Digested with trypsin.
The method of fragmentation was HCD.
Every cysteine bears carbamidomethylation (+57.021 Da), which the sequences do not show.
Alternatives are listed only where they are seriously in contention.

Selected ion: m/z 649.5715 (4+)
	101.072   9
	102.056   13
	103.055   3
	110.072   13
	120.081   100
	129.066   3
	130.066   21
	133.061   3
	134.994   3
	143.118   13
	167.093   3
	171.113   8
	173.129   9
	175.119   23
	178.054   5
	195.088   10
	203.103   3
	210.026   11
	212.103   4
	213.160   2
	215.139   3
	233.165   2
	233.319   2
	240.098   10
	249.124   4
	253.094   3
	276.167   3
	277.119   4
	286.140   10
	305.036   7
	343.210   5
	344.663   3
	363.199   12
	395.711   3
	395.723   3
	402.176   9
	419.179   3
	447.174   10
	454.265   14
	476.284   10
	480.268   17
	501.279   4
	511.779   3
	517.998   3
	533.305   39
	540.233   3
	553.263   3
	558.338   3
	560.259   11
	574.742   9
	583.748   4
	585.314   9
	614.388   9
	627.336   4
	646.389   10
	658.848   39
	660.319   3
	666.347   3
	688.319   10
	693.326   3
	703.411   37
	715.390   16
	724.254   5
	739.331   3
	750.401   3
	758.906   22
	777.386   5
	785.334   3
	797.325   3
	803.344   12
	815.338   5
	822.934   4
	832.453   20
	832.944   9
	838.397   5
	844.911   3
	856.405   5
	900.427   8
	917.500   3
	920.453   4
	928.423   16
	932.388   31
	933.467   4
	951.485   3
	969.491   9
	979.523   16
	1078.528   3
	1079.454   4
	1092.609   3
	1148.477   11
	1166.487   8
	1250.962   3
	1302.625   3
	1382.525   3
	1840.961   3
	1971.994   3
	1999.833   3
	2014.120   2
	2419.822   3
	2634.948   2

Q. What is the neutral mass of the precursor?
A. Using (m/z − 1.00728) × 4, the mass is 2594.257 Da.

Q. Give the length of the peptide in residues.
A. Residue count: 22.

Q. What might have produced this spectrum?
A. GHDHLQDEFSIFFDHLRPAASR
Conf.: 99%
Other possibilities: nothing close

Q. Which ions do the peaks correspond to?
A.
- Imm-Q, 101.072
- Imm-E, 102.056
- Imm-H, 110.072
- Imm-F, 120.081
- a2+, 167.093
- y1+, 175.119
- b2+, 195.088
- internal-EF-CO, 249.124
- internal-HD, 253.094
- internal-EF, 277.119
- b6++, 344.663
- b7++, 402.176
- a4+, 419.179
- b4+, 447.174
- y8++, 454.265
- y5+, 501.279
- y9++, 511.779
- b9++, 540.233
- b5+, 560.259
- b10-H2O++, 574.742
- b10++, 583.748
- y10++, 585.314
- y11++, 658.848
- a6+, 660.319
- b6+, 688.319
- y12++, 715.390
- y13++, 758.906
- b7-H2O+, 785.334
- b7+, 803.344
- b8+, 932.388
- b9+, 1079.454
- b10-H2O+, 1148.477
- b10+, 1166.487

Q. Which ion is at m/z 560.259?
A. The m/z 560.259 peak is b5+, meaning the first 5 residues (GHDHL), charge 1+.

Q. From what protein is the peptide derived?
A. GON-4-like protein (GON4L, Q3T8J9), residues 1762 to 1783.

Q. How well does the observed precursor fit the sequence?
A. The calculated m/z comes out at 649.5676, for an error of +5.9 ppm.

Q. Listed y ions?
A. y1, y5, y8, y9, y10, y11, y12 and y13.